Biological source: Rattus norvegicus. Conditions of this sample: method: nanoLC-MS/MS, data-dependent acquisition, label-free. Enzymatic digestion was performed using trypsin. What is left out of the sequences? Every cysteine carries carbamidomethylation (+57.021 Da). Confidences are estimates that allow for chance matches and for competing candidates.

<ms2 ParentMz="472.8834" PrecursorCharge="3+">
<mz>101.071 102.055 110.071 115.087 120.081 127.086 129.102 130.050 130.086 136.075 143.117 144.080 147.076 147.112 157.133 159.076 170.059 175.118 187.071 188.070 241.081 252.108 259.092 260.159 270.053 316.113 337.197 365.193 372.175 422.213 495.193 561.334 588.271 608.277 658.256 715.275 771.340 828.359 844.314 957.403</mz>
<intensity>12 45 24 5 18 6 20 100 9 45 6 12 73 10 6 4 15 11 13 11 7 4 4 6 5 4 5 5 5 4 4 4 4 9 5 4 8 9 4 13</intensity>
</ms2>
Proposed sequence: IGGHGGEYGEEALQ (99%)
Monoisotopic mass: 1415.6317 Da
Precursor mass error: -2.4 ppm
Matched intensity: 72%
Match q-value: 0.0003
Neutral mass: 1415.628 Da
Stretches of unproven order: I1-H4, G6-E7, E11-A12
Peak identities: 101.071 [imm. Q], 102.055 [imm. E], 110.071 [imm. H], 130.050 [y1-NH3], 136.075 [imm. Y], 143.117 [a2], 147.076 [y1], 159.076 [int. GE-CO], 187.071 [int. GE], 241.081 [int. EE-H2O], 252.108 [int. GGH], 259.092 [int. EE], 260.159 [y2], 316.113 [int. GEE], 337.197 [a4], 365.193 [b4], 422.213 [b5], 608.277 [b7], 771.340 [b8], 828.359 [b9], 957.403 [b10]